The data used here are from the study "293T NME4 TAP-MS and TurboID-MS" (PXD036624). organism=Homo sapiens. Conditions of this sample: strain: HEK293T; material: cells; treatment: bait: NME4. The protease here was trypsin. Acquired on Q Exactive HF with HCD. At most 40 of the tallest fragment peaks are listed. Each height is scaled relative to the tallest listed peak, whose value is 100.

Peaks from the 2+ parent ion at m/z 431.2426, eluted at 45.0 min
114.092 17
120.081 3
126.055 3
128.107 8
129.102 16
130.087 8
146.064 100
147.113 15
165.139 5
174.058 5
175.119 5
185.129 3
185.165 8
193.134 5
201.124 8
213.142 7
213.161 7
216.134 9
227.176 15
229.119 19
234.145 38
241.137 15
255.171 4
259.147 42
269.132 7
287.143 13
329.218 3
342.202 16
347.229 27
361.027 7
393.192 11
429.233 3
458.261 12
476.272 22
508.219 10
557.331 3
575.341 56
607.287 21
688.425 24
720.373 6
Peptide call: (+26)-M(ox)LVELSK (confidence 90%)
Modified residues: an acetaldehyde adduct on the N-terminus and oxidation on M1
Theoretical neutral mass: 860.4677 Da
Protein match: T-complex protein 1 subunit delta (CCT4, P50991)
Location: 90-96
Species: Homo sapiens
Order not fixed by the main ion series: none
Assignments: 129.102 (y1-H2O), 130.087 (y1-NH3), 146.064 (a1), 147.113 (y1), 174.058 (b1), 185.165 (internal LV-CO), 201.124 (internal LS), 213.161 (internal LV), 216.134 (y2-H2O), 229.119 (internal VE), 234.145 (y2), 259.147 (a2), 269.132 (b2-H2O), 287.143 (b2), 329.218 (y3-H2O), 342.202 (internal LVE), 347.229 (y3), 429.233 (internal VELS), 458.261 (y4-H2O), 476.272 (y4), 557.331 (y5-H2O), 575.341 (y5), 688.425 (y6)